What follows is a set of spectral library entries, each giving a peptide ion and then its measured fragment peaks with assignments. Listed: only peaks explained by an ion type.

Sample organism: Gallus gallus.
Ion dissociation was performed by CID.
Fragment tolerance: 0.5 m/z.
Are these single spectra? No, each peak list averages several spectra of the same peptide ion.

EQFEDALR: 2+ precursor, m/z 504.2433
<pre>
175.10 = 40% <y1>
240.10 = 28% <b2-H2O>
258.10 = 5% <b2>
288.30 = 37% <y2>
359.30 = 42% <y3>
360.30 = 4% <y3 M+1>
375.80 = 23% <y6++>
474.30 = 100% <y4>
475.40 = 11% <y4 M+1>
495.10 = 15% <precursor-H2O++>
516.10 = 28% <b4-H2O>
585.40 = 6% <y5-H2O>
603.40 = 53% <y5>
604.50 = 7% <y5 M+1>
732.40 = 8% <y6-H2O>
733.50 = 2% <y6-H2O M+1>
750.40 = 68% <y6>
751.40 = 13% <y6 M+1>
</pre>
How sure: almost certain

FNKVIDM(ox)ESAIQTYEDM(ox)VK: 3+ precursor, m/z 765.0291
<pre>
489.40 = 100% <b4>
490.40 = 18% <b4 M+1>
602.50 = 95% <b5>
603.50 = 28% <b5 M+1>
715.60 = 37% <y12++>
738.40 = 38% <b13-H2O++>
747.70 = 58% <b13++>
829.40 = 40% <b14++>
893.60 = 59% <b15++>
1073.60 = 12% <y18++>
</pre>
How sure: almost certain

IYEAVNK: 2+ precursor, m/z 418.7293
<pre>
136.10 = 6% <imm. Y>
249.10 = 28% <a2>
261.20 = 2% <y2>
277.00 = 32% <b2>
360.30 = 3% <y3>
406.20 = 5% <b3>
409.90 = 5% <precursor-H2O++>
431.30 = 9% <y4>
432.30 = 1% <y4 M+1>
477.20 = 2% <b4>
542.30 = 2% <y5-H2O>
560.30 = 100% <y5>
561.40 = 14% <y5 M+1>
576.20 = 3% <b5>
690.30 = 2% <b6>
723.30 = 18% <y6>
724.40 = 4% <y6 M+1>
</pre>
How sure: almost certain

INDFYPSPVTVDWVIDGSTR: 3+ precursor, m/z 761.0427
<pre>
363.30 = 8% <y3>
420.40 = 31% <y4>
490.20 = 13% <b4>
535.40 = 35% <y5>
624.90 = 8% <y11++>
630.40 = 13% <y6-H2O>
648.40 = 60% <y6>
649.40 = 9% <y6 M+1>
653.20 = 67% <b5>
654.30 = 12% <b5 M+1>
723.00 = 16% <y13++>
729.40 = 7% <y7-H2O>
747.50 = 17% <y7>
806.00 = 44% <y15-H2O++>
815.00 = 100% <y15++>
817.30 = 49% <b14++>
837.40 = 13% <b7>
873.80 = 29% <b15++>
896.50 = 29% <y16++>
931.50 = 18% <b16++>
933.40 = 8% <y8>
1003.50 = 22% <b18++>
1033.50 = 27% <b9>
1034.30 = 8% <b9 M+1>
1048.60 = 11% <y9>
</pre>
How sure: almost certain

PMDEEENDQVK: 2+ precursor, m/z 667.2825
<pre>
201.10 = 7% <a2>
344.20 = 16% <b3>
356.30 = 7% <y3-H2O>
374.30 = 10% <y3>
473.10 = 14% <b4>
474.30 = 4% <b4 M+1>
489.30 = 9% <y4>
584.30 = 5% <b5-H2O>
602.20 = 15% <b5>
603.30 = 25% <y5>
604.40 = 7% <y5 M+1>
658.60 = 26% <precursor-H2O++>
714.40 = 4% <y6-H2O>
731.20 = 9% <b6>
732.40 = 35% <y6>
733.40 = 10% <y6 M+1>
843.50 = 4% <y7-H2O>
844.40 = 6% <y7-NH3>
861.40 = 35% <y7>
862.50 = 13% <y7 M+1>
942.30 = 3% <b8-H2O>
960.30 = 24% <b8>
961.30 = 9% <b8 M+1>
972.40 = 8% <y8-H2O>
990.40 = 24% <y8>
991.40 = 10% <y8 M+1>
1087.50 = 6% <y9-H2O>
1088.40 = 9% <b9>
1089.40 = 4% <b9 M+1>
1105.40 = 100% <y9>
1106.40 = 47% <y9 M+1>
1169.50 = 3% <b10-H2O>
1187.40 = 13% <b10>
1188.30 = 7% <b10 M+1>
1236.40 = 14% <y10>
1237.50 = 10% <y10 M+1>
</pre>
How sure: almost certain